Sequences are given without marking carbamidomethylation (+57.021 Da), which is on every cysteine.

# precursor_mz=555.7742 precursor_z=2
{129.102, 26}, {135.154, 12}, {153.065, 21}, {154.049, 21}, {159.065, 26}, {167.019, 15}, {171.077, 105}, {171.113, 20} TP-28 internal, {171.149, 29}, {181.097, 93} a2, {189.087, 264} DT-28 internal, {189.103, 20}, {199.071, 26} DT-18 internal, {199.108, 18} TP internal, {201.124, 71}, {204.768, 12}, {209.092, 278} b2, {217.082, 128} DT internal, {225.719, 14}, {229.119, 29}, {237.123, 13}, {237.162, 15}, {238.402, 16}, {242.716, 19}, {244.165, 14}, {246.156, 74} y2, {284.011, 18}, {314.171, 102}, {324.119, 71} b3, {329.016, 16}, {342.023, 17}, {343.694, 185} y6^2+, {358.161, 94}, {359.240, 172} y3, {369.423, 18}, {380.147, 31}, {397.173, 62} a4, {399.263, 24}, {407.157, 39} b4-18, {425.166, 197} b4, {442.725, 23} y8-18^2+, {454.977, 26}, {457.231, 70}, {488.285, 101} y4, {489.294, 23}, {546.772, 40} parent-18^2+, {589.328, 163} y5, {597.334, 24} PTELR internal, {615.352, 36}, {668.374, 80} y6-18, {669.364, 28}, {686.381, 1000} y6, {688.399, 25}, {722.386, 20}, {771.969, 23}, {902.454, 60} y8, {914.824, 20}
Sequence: [Gln->pyro-Glu]-QPDTPTELRA (prob. 99%)
Cleavages seen: 7 of 9 | Neutral mass: 1109.534 Da | Order not shown by the fragments: Q1-P2, R9-A10

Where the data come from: Sample species: Homo sapiens. The spectra were recorded with HCD fragmentation.